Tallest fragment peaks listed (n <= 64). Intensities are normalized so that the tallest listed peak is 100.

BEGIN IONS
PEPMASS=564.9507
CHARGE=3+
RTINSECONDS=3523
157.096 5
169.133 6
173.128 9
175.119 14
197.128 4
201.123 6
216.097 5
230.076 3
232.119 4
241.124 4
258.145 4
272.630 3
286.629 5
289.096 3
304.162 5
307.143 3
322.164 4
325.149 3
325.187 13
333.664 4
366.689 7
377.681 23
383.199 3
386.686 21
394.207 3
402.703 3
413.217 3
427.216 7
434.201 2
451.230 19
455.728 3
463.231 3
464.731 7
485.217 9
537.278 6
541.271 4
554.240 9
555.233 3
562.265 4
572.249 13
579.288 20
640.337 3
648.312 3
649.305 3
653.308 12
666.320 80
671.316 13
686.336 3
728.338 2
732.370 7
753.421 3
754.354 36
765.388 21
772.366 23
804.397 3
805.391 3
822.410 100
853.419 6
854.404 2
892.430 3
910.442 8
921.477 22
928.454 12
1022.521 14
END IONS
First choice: PVQC[Carbamidomethyl]SVTVGVSQFER
Confidence: confident
Could also be: nothing close
Mods: carbamidomethylation on C4; Molecular formula: C72H117N21O24S; Matched intensity: 79%; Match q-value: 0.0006; Order not shown by the fragments: P1-V2
Labelled peaks: 822.41 (y7), 666.32 (y5), 754.35 (b7-H2O), 772.37 (b7), 921.48 (y8), 765.39 (y6), 579.29 (y4), 451.23 (y3), 175.12 (y1), 1022.52 (y9), 572.25 (b5), 671.32 (b6), 325.19 (b3), 928.45 (b9), 653.31 (b6-H2O), 485.22 (b4), 173.13 (VT-CO internal), 554.24 (b5-H2O), 910.44 (b9-H2O), 169.13 (a2), 853.42 (b8-H2O), 201.12 (VT internal), 304.16 (y2), 216.10 (SQ internal), 157.10 (VG internal), 333.66 (y5++), 258.15 (TVG internal), 562.27 (y4-NH3), 197.13 (b2), 648.31 (y5-H2O), 383.20 (y6++), 402.70 (y7-H2O++), 805.39 (y7-NH3), 289.10 (QC[Carbamidomethyl] internal), 804.40 (y7-H2O), 325.15 (y5-NH3++), 854.40 (b8-NH3), 434.20 (y3-NH3)

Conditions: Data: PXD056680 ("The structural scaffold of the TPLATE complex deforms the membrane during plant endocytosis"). This one is from Arabidopsis thaliana. Proteins were digested with trypsin.